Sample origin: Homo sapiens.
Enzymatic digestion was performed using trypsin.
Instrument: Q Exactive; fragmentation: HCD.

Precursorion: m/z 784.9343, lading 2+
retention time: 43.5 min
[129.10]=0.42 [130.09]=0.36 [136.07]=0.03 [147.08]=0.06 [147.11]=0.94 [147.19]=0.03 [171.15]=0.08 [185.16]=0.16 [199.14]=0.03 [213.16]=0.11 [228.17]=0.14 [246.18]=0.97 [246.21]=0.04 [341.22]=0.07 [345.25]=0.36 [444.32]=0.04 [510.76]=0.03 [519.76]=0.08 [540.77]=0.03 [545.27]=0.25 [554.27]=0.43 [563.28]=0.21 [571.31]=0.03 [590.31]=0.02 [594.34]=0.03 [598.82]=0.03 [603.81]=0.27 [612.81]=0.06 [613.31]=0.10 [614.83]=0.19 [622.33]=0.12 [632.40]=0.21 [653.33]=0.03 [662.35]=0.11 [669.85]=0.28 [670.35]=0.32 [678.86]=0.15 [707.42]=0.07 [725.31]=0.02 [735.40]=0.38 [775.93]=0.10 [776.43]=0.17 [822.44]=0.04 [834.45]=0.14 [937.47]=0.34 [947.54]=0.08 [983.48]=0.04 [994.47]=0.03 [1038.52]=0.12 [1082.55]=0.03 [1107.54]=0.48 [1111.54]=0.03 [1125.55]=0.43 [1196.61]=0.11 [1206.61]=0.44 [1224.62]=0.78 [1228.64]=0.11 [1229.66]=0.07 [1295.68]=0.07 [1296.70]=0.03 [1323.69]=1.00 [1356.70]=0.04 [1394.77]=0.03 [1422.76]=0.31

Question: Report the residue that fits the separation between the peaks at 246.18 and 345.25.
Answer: Difference 99.07, in line with valine (V) (residue mass 99.07).

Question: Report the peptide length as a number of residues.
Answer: Residue count: 14.

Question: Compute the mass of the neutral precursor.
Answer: Subtract 1.00728 from the m/z and multiply the result by 2: 1567.854 Da.

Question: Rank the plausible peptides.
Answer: VLQSH(+57.02)ISDTSVVVK, probability 0.90

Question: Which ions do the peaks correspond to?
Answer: 147.11 is y_1, 246.18 is y_2, 345.25 is y_3, 444.32 is y_4, 632.40 is y_6, 834.45 is y_8, 947.54 is y_9, 571.31 is y_10^2+, 1228.64 is y_11, 614.83 is y_11^2+, 1356.70 is y_12, 678.86 is y_12^2+, 213.16 is b_2, 341.22 is b_3, 622.33 is b_5, 735.40 is b_6, 822.44 is b_7, 937.47 is b_8, 1038.52 is b_9, 519.76 is b_9^2+, 1125.55 is b_10, 563.28 is b_10^2+, 1224.62 is b_11, 612.81 is b_11^2+, 1323.69 is b_12, 662.35 is b_12^2+, 1422.76 is b_13, 129.10 is y_1-18, 130.09 is y_1-17, 228.17 is y_2-18, 669.85 is y_12-18^2+, 670.35 is y_12-17^2+, 510.76 is b_9-18^2+, 1107.54 is b_10-18, 554.27 is b_10-18^2+, 1206.61 is b_11-18, 603.81 is b_11-18^2+, 653.33 is b_12-18^2+, 185.16 is a_2, 594.34 is a_5, 707.42 is a_6, 1394.77 is a_13, 775.93 is precursor-18^2+, 171.15 is internal VV-28, 199.14 is internal VV, 776.43 is precursor-18^2+ 13C

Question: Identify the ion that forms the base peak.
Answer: m/z 1323.69 is identified as b_12, representing the first 12 residues (VLQSHISDTSVV), charge 1+.

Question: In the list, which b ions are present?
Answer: b2, b3, b5, b6, b7, b8, b9, b10, b11, b12 and b13.

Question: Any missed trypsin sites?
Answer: No missed sites.